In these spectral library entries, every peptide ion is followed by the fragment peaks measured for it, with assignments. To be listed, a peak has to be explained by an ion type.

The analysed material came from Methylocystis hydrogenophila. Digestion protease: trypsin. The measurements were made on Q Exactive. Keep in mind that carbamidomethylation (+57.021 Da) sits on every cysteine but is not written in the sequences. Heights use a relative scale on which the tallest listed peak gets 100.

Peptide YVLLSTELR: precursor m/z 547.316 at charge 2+
235.144	100% (a_2+)
831.493	97% (y_7+)
136.076	76% (imm(Y))
263.139	62% (b_2+)
605.325	56% (y_5+)
718.409	48% (y_6+)
86.097	34% (imm(L/I))
376.223	14% (b_3+)
288.203	12% (y_2+)
199.180	11% (internal LL-CO)
175.119	11% (y_1+)
518.292	7% (y_4+)
227.176	6% (internal LL)
930.562	6% (y_8+)
213.160	3% (internal VL)
185.165	3% (internal VL-CO)
813.485	3% (y_7-H2O+)
417.246	2% (y_3+)
271.178	2% (y_2-NH3+)
243.134	2% (internal EL)
84.045	2% (imm(E-H2O))
158.092	1% (y_1-NH3+)
407.245	1% (y_7-H2O++)
Estimated probability: 99%